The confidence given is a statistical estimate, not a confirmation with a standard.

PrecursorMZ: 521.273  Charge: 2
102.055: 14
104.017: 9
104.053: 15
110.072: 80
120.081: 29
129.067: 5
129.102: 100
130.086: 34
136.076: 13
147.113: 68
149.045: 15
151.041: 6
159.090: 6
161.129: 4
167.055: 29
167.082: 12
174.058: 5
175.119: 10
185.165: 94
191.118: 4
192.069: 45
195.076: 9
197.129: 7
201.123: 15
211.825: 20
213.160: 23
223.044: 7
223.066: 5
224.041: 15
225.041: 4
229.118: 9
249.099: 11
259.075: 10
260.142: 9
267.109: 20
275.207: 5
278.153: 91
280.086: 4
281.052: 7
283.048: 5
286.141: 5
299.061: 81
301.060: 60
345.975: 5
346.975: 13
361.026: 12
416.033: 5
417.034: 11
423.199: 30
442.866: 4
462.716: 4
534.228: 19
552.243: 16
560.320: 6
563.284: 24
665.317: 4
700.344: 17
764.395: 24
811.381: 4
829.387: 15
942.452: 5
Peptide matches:
1. VIEHGLDMK [0.99]
Theoretical neutral mass: 1040.5325 Da
Intensity explained: 52%
Bonds covered: 5 of 8
Residues whose order the peaks leave open: V1-I2, G5-D7
Explained peaks: imm(E) at 102.055; imm(M) at 104.053; imm(H) at 110.072; y1-H2O at 129.102; y1-NH3 at 130.086; y1 at 147.113; a2 at 185.165; b2 at 213.160; y2-H2O at 260.142; y2 at 278.153; GLD internal at 286.141; HGLD internal at 423.199; y5 at 563.284; y6 at 700.344; b7 at 764.395; y7-H2O at 811.381; y7 at 829.387

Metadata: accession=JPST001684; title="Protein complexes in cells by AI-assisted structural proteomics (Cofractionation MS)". Derived from Bacillus subtilis subsp. subtilis str. 168. Sample details: strain: 168. Proteins were subjected to digestion with trypsin. Instrument for these spectra: Q Exactive.